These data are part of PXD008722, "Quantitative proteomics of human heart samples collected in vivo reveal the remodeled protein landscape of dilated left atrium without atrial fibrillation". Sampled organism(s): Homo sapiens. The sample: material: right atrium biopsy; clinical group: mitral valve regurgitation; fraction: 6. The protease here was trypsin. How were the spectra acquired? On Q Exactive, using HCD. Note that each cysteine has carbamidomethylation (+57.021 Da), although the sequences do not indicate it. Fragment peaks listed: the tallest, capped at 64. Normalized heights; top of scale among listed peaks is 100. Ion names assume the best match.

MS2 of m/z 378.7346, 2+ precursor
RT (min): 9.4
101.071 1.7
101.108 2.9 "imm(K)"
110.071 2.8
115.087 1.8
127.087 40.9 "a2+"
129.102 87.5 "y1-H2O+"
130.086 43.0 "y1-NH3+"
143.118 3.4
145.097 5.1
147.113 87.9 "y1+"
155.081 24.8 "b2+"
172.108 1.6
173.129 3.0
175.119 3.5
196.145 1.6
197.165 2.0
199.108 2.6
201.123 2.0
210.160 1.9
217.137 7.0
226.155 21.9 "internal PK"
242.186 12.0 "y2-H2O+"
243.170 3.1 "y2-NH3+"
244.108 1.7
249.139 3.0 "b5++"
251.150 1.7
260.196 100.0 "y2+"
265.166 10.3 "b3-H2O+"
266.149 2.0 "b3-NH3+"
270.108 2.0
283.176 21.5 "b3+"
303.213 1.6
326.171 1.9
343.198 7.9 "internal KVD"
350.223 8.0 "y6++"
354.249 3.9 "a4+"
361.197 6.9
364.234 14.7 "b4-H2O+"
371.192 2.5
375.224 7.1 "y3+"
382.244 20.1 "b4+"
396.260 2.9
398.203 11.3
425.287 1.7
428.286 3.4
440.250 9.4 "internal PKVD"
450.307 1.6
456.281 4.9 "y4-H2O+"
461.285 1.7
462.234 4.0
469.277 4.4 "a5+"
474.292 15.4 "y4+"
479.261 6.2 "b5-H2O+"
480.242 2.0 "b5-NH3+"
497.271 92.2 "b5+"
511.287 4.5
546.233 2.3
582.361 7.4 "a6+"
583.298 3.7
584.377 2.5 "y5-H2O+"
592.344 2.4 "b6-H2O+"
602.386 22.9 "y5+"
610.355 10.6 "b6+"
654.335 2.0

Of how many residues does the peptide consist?
7 residues in total.

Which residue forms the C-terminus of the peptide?
K, that is, lysine.

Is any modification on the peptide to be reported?
No, none to report.

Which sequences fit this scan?
GPKVDIK (99%)

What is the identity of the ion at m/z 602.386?
The ion at m/z 602.386 is y5+, corresponding to the last 5 residues (KVDIK), charge 1+.

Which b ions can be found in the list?
b2, b3, b4, b5 and b6.

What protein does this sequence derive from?
Neuroblast differentiation-associated protein AHNAK (AHNAK, Q09666), residues 1105 to 1111.